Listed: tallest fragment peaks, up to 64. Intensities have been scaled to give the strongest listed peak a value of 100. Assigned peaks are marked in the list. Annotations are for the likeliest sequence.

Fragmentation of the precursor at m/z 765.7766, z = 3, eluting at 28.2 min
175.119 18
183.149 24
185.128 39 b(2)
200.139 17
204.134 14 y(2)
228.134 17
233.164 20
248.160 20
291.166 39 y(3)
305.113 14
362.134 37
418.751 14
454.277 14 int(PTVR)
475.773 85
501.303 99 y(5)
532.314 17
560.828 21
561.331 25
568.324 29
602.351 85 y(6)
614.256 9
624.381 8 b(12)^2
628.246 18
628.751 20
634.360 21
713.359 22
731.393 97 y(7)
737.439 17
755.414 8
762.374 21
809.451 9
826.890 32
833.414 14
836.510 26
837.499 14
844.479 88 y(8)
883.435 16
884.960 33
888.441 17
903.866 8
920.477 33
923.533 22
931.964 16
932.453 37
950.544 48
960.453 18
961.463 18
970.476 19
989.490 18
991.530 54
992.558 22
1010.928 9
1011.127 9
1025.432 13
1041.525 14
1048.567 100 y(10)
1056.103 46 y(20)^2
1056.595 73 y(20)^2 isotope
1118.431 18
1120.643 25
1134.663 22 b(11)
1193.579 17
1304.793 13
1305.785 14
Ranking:
1. IAPTVRPVSVNLGFIETPISGK [90%]
Chemical formula: C105H175N27O30
Precursor mass error: +3.5 ppm
Protein match: Heme:hemopexin-binding protein (CCNA_00638, A0A0H3C483)
Taxon: Caulobacter vibrioides
Order taken from the database: I1-A2, P3-N11, G13-F14, P18-I19, G21-K22

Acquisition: organism=Caulobacter vibrioides NA1000. Experimental condition: strain: NA1000; material: cells; genotype: wild type; time: exponential phase; medium: PYE; extract: SCX fraction, IMAC phosphopeptide enrichment. enzyme=trypsin. Data were collected with HCD fragmentation on Q Exactive.